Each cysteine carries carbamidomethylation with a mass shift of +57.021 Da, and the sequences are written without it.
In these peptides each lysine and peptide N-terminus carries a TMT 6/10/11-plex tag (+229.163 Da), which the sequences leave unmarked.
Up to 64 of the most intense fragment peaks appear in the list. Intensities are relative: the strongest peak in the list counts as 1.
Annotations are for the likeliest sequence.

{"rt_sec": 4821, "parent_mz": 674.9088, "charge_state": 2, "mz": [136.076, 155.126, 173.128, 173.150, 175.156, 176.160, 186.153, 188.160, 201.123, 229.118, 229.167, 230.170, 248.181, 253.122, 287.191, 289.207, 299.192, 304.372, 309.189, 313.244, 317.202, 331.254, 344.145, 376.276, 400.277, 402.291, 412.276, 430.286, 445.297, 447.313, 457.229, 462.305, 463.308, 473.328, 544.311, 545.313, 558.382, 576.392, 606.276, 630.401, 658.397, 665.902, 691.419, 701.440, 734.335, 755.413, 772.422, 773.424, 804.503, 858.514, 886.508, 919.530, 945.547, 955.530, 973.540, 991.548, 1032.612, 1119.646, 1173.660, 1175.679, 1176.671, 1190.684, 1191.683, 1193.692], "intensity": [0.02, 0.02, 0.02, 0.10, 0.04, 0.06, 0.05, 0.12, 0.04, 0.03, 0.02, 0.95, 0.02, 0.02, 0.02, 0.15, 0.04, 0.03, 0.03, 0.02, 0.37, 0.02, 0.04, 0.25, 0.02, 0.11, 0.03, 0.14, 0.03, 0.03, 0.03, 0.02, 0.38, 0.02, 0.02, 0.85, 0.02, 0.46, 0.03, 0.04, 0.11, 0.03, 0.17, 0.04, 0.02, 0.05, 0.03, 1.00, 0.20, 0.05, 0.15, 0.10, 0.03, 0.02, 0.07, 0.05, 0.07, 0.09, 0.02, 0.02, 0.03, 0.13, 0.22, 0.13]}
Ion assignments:
| m/z | ion |
|---|---|
| 173.128 | int IS-CO |
| 201.123 | int IS |
| 229.118 | int LD |
| 230.170 | cleaved tag |
| 289.207 | a1 |
| 317.202 | b1 |
| 344.145 | int DLD |
| 376.276 | y1 |
| 402.291 | a2 |
| 412.276 | b2-H2O |
| 430.286 | b2 |
| 445.297 | y2-H2O |
| 457.229 | int LDLD |
| 463.308 | y2 |
| 545.313 | b3 |
| 558.382 | y3-H2O |
| 576.392 | y3 |
| 630.401 | a4 |
| 658.397 | b4 |
| 665.902 | parent-H2O++ |
| 691.419 | y4 |
| 755.413 | b5-H2O |
| 773.424 | b5 |
| 804.503 | y5 |
| 858.514 | a6 |
| 886.508 | b6 |
| 919.530 | y6 |
| 945.547 | a7 |
| 955.530 | b7-H2O |
| 973.540 | b7 |
| 1032.612 | y7 |
Match: SLDLDISK
ID confidence: near certain
Other contenders: nothing close
PTMs: only the fixed ones | Elemental formula: C54[13C]8H107N11[15N]2O19 | Share of listed intensity explained: 80% | Bond coverage: 7 of 7 | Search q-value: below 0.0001 | Source protein: 3-ketoacyl-CoA thiolase, mitochondrial (ACAA2, P42765) | Position in protein: 333-340

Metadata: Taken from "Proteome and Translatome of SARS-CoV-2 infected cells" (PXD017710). The sample comes from Homo sapiens. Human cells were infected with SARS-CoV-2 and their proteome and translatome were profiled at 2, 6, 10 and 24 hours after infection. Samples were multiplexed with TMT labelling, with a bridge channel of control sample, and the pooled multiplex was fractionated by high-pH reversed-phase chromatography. Protease: trypsin. Setup: Q Exactive HF, HCD.